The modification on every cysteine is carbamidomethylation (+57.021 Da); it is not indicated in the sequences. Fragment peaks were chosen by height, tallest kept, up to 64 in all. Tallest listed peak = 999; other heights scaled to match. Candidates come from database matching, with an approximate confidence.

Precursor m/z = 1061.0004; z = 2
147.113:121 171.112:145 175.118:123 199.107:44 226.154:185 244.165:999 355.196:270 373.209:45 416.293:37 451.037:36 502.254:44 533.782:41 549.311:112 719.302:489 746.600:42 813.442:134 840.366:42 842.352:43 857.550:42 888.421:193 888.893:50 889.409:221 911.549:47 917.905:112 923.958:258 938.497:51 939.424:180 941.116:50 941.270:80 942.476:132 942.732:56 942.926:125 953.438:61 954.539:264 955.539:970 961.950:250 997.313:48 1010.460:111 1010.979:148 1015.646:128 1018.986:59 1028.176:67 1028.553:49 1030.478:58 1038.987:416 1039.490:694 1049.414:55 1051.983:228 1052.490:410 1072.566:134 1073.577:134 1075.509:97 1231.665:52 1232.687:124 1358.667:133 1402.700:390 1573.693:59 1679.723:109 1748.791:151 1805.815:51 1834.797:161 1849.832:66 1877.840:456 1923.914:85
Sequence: TPPPRPSPLEAGSDGCEEPK [90%]
PTMs: only the fixed ones
Precursor mass error: +0.9 ppm
Share of listed intensity explained: 47%
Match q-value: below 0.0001
Precursor neutral mass: 2119.986 Da
Fragment annotation:
| m/z | ion |
|---|---|
| 147.113 | y(1) |
| 171.112 | a(2) |
| 199.107 | b(2) |
| 226.154 | y(2)-H2O |
| 244.165 | y(2) |
| 355.196 | y(3)-H2O |
| 373.209 | y(3) |
| 502.254 | y(4) |
| 549.311 | b(5) |
| 719.302 | y(6) |
| 939.424 | b(18)(2+) |
| 953.438 | y(18)-NH3(2+) |
| 961.950 | y(18)(2+) |
| 1010.460 | y(19)(2+) |
| 1049.414 | y(10) |
| 1051.983 | precursor-H2O(2+) |
| 1052.490 | precursor-NH3(2+) |
| 1072.566 | b(10) |
| 1073.577 | b(10) M+1 |
| 1402.700 | b(14) |
| 1748.791 | b(17) |
| 1849.832 | a(18) |
| 1877.840 | b(18) |

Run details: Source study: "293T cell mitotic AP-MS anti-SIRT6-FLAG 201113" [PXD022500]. Sample source (organism): Homo sapiens. The sample: strain: HEK293T; material: cells; treatment: paclitaxel (mitotic arrest); time: mitosis; medium: DMEM with 10% fetal bovine serum; extract: anti-FLAG immunoprecipitation, in-gel digest. Digested with trypsin. Acquisition details: instrument Q Exactive HF, fragmentation HCD.